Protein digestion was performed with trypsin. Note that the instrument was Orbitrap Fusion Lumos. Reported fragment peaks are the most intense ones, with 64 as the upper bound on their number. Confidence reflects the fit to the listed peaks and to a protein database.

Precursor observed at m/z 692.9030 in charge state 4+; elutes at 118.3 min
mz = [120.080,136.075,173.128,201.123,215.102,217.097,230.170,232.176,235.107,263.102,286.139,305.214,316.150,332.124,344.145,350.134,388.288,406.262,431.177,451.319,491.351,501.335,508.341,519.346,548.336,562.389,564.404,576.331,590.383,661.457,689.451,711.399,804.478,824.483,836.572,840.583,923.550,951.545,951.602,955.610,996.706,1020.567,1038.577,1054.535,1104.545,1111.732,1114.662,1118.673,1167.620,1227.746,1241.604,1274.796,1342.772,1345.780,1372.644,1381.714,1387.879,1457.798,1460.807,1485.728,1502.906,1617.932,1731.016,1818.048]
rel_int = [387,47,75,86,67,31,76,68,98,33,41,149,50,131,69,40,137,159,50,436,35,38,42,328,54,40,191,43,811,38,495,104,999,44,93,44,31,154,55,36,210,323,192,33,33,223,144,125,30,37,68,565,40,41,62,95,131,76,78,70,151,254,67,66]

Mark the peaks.
451.32	y1 +K[TMTpro]
564.40	y2 +I
996.71	y3 +K[TMTpro]
1111.73	y4 +D
1274.80	y5 +Y
1387.88	y6 +I
1502.91	y7 +D
1617.93	y8 +D
1731.02	y9 +L
1818.05	y10 +S
406.26	b1 +[TMTpro]-T
519.35	b2 +I
590.38	b3 +A
689.45	b4 +V
804.48	b5 +D
951.55	b6 +F
1038.58	b7 +S
1381.71	b10 +LDD
501.34	b2-H2O
1020.57	b7-H2O
491.35	a2
562.39	a3
661.46	a4
923.55	a6
173.13	internal-SL-CO
201.12	internal-SL
215.10	internal-VD
217.10	internal-FS-H2O
235.11	internal-FS
263.10	internal-DF
286.14	internal-AVD
316.15	internal-SLD
332.12	internal-DFS-H2O
344.15	internal-LDD
350.13	internal-DFS
431.18	internal-SLDD
548.34	internal-DK[TMTpro]
711.40	internal-YDK[TMTpro]
824.48	internal-IYDK[TMTpro]
120.08	imm. F
136.08	imm. Y
305.21	cleaved tag

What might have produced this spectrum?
{"[TMTpro]-TIAVDFSLDDIYDK[TMTpro]IK[TMTpro]": "high, 99%"}

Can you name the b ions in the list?
b1, b2, b3, b4, b5, b6, b7 and b10.

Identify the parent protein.
Very-long-chain 3-oxoacyl-CoA reductase (Hsd17b12, O70503), residues 104 to 119.